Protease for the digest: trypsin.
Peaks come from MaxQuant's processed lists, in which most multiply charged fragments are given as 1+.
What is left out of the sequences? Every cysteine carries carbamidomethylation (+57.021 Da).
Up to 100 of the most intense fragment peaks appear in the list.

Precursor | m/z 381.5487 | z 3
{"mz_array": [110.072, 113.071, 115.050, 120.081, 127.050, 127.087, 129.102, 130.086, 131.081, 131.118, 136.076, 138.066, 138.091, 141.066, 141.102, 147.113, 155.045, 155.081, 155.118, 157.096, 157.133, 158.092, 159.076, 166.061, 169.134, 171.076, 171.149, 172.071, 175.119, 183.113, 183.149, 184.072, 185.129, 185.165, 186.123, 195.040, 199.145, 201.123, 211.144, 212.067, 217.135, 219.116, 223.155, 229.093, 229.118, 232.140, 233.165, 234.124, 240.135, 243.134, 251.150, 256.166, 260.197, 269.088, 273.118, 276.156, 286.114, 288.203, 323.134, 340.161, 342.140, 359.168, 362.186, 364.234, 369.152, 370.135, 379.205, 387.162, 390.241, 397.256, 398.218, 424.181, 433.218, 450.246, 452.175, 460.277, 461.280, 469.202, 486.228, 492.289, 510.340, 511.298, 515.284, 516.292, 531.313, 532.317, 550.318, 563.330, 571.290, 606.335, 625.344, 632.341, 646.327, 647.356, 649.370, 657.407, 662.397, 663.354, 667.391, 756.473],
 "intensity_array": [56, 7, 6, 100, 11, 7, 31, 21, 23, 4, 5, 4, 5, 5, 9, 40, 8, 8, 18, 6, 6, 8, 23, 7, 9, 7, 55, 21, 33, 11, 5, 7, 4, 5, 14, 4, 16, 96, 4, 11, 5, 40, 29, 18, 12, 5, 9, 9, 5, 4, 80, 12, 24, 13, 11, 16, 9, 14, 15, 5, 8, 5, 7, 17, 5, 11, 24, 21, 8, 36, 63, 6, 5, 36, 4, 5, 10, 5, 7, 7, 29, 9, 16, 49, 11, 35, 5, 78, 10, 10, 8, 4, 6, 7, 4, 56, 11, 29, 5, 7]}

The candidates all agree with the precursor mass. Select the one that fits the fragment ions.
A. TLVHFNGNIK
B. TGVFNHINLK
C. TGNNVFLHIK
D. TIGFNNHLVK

Answer: C, TGNNVFLHIK. Matched b and y ions by option: 2 for A, 3 for B, 10 for C and 1 for D.

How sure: 99%
Peaks accounted for: immonium F at 120.081 | int FLH at 398.218 | immonium H at 110.072 | y5 at 657.407 | y1 at 147.113 | y3 at 397.256 | y1-18 at 129.102 | y4 at 510.340 | y2 at 260.197 | b2 at 159.076 | a2 at 131.081 | b4 at 387.162 | y1-17 at 130.086 | int LHI at 364.234 | b4-17 at 370.135 | b3 at 273.118 | int GNN at 286.114 | y6 at 756.473 | b5 at 486.228 | b5-17 at 469.202 | b2-18 at 141.066 | b8-18(2+) at 433.218 | a4 at 359.168 | b4-18 at 369.152